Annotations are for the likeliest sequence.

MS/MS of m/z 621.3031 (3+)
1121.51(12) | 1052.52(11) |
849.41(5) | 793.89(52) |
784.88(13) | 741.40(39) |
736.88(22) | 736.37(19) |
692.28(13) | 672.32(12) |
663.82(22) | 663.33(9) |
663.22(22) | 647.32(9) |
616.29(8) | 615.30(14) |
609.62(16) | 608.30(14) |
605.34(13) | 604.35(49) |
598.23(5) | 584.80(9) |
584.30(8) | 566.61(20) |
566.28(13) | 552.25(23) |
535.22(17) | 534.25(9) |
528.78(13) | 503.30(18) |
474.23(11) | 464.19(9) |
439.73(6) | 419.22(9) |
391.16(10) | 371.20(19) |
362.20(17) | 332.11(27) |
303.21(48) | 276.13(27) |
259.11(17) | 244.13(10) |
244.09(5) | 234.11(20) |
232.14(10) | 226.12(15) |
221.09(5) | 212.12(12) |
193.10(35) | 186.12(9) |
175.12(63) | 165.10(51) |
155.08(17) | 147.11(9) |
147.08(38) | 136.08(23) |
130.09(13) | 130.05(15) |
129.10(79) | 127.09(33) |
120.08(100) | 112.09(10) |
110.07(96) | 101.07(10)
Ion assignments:
175.12	y1
303.21	y2
503.30	y4
604.35	y5
741.40	y6
371.20	y6^2
439.73	y7^2
1052.52	y9
608.30	y10^2
672.32	y11^2
736.37	y12^2
793.89	y13^2
276.13	b2
391.16	b3
647.32	b5
1121.51	b9
362.20	y6-H2O^2
663.33	y11-H2O^2
663.82	y11-NH3^2
784.88	y13-H2O^2
849.41	y14-NH3^2
259.11	b2-NH3
552.25	b9-H2O^2
615.30	precursor-H2O^3
244.09	internal-QD
244.13	internal-DK
101.07	imm Q
110.07	imm H
112.09	imm R-NH3
120.08	imm F
136.08	imm Y
736.88	y12^2 isotope
Rank 1: FQDKQYSSHHTAEKR
Confidence: 0.99
Modified residues: none | Chemical formula: C80H120N26O26 | Monoisotopic mass: 1860.8867 Da | Mass error: +0.4 ppm | Share of listed intensity explained: 58% | Cleavages seen: 11 of 14 | Source protein: Secretogranin-1 (CHGB, P05060) | Residues: 501-515 | Organism: Homo sapiens

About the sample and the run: Species listed for the study: Homo sapiens and Mus musculus. Recorded for this sample: strain: SH-SY5Y; material: SH-SY5Y cells differentiated into neurons; genotype: wild type; treatment: anti-sacsin immunoprecipitation; extract: sacsin immunoprecipitation eluate; method: Q Exactive HF. The proteins underwent trypsin digestion. Dissociation method: HCD.